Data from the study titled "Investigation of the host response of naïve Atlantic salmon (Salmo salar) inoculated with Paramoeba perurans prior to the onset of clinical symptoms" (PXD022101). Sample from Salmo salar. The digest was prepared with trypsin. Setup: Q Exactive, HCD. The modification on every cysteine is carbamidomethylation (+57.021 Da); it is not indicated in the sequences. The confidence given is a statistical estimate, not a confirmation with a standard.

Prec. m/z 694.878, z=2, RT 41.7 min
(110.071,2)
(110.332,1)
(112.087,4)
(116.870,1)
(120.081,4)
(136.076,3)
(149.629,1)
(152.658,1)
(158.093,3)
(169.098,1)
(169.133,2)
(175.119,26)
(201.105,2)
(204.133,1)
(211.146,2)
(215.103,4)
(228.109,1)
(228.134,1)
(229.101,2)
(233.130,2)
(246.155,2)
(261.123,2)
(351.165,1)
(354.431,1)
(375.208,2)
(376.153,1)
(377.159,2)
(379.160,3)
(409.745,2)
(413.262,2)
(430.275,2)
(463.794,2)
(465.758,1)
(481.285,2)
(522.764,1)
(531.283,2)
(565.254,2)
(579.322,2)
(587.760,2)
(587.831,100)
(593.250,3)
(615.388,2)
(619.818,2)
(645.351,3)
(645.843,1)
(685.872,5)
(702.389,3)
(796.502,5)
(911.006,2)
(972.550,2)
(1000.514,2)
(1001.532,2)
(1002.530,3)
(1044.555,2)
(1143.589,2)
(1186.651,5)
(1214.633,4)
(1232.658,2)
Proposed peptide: VDINEVGPLALAR and a sodium ion in place of a proton (+21.982 Da), position not fixed by the fragments
Probability: 0.90
Could also be: -
Neutral mass: 1387.741 Da
Peak identities: 587.831 (y11^2), 175.119 (y1), 796.502 (y8), 685.872 (parent-18^2), 1214.633 (b12), 215.103 (b2), 112.087 (imm(R-17)), 158.093 (y1-17), 593.250 (b5), 645.351 (y12^2), 379.160 (internal INE[Cation:Na]), 1044.555 (y10-17), 579.322 (y11-17^2), 565.254 (a5), 246.155 (y2), 430.275 (y4), 531.283 (y10^2), 1143.589 (b11), 211.146 (internal PL), 465.758 (y9-17^2), 228.134 (internal IN)